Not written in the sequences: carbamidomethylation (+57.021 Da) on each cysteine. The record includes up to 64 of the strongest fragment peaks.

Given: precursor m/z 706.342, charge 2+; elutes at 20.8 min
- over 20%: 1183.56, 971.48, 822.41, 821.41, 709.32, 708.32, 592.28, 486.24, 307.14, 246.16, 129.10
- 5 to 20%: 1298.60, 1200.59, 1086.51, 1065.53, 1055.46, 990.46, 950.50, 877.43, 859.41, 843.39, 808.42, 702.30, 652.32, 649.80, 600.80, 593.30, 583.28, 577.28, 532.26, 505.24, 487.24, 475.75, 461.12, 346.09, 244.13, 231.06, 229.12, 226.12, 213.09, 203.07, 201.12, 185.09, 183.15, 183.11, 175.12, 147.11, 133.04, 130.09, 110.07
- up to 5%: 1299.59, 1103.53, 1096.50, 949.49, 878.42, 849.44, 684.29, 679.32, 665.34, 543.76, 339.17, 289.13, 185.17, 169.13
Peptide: IDPN(+0.98)YRFPTCK [99%]
Modifications: deamidation on N4
Molecular formula: C63H94N16O19S
Calculated monoisotopic mass: 1410.6602 Da
Explained intensity: 53%
From protein: Triacylglycerol hydrolase DDHD2 (DDHD2, O94830)
Location: 521-531
Measured neutral mass: 1410.669 Da
Fragment annotation: 592.28: y9++ | 129.10: y1-H2O+ | 486.24: y7++ | 1183.56: y9+ | 971.48: y7+ | 307.14: y2+ | 147.11: y1+ | 201.12: a2+ | 213.09: int(DP) | 229.12: b2+ | 505.24: y4+ | 1086.51: y8+ | 130.09: y1-NH3+ | 583.28: y9-H2O++ | 649.80: y10++ | 532.26: int(PN(+0.98)YR) | 133.04: immonium C(cam) | 808.42: y6+ | 652.32: y5+ | 1298.60: y10+ | 185.09: int(DP-CO) | 487.24: y4-H2O+ | 679.32: int(PN(+0.98)YRF) | 543.76: y8++ | 289.13: y2-H2O+

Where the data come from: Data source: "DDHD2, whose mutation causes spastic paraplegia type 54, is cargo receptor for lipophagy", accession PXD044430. This one is from Homo sapiens. Sample conditions: strain: 293T; material: cell lysate; genotype: FLAG-DDHD2 overexpression; treatment: oleic acid; extract: anti-FLAG immunoprecipitation. Cleavage enzyme: trypsin. Recorded with HCD fragmentation (instrument: Orbitrap Fusion Lumos).